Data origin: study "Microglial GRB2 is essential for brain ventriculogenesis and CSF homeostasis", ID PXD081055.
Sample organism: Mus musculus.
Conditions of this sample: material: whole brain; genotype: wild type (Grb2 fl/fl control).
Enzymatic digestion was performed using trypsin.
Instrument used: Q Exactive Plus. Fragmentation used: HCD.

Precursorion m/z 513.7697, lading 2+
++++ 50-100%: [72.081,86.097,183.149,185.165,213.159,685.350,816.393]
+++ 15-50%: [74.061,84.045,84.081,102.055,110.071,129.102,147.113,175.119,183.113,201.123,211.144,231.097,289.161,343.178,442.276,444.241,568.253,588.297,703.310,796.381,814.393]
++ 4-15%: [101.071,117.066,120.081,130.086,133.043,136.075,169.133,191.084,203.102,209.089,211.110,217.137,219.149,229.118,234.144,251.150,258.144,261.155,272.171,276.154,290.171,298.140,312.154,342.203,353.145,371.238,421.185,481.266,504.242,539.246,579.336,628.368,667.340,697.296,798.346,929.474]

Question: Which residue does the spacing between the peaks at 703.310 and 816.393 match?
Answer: The gap comes to 113.083. The residue that fits is leucine or isoleucine (L/I), residue mass 113.084.

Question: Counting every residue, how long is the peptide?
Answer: The peptide is 9 residues long.

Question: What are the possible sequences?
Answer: PILGQNDNR (very high)

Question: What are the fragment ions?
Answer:
84.045: imm Q-NH3
86.097: imm L/I
101.071: imm Q
175.119: y1
183.149: a2
211.144: b2
289.161: y2
703.310: y6
816.393: y7
929.474: y8

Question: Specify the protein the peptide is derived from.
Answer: Protein NDRG3 (Ndrg3, Q9QYF9), residues 240 to 248.